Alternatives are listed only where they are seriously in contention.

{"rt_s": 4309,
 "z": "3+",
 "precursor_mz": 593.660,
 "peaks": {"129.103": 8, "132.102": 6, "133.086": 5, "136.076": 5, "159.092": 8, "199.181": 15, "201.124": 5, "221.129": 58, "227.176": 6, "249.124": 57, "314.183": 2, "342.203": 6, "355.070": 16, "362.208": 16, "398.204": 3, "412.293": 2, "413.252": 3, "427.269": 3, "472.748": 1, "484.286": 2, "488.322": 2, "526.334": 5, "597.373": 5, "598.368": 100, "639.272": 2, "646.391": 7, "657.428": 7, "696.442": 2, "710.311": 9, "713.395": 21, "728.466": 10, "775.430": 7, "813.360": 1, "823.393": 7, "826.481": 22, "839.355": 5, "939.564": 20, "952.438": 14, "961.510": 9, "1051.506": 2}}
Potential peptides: {"LSGEHDALEVANKIGIL": 0.99}
Mods: none
Calculated monoisotopic mass: 1777.9574 Da
Explained intensity: 14%
Backbone bonds with an ion: 8 of 16
Stretches of unproven order: L1-S2, G3-D6, N12-I16
What each peak is: 132.102 (y(1)) | 201.124 (b(2)) | 526.334 (y(10)-18^2+) | 639.272 (b(6)) | 657.428 (y(6)) | 710.311 (b(7)) | 728.466 (y(7)) | 823.393 (b(8)) | 952.438 (b(9)) | 1051.506 (b(10))
Looks chimeric with: ILWESASLLR [z=2] - 227.176 (b(2)) | 413.252 (b(3)) | 488.322 (y(4)) | 646.391 (y(6)) | 775.430 (y(7)) | 961.510 (y(8))

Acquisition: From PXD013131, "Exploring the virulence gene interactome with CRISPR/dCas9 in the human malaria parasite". The sample was prepared from Plasmodium falciparum 3D7. Proteolysis: trypsin. Peptides were fragmented with HCD and the spectra were recorded on Q Exactive HF-X.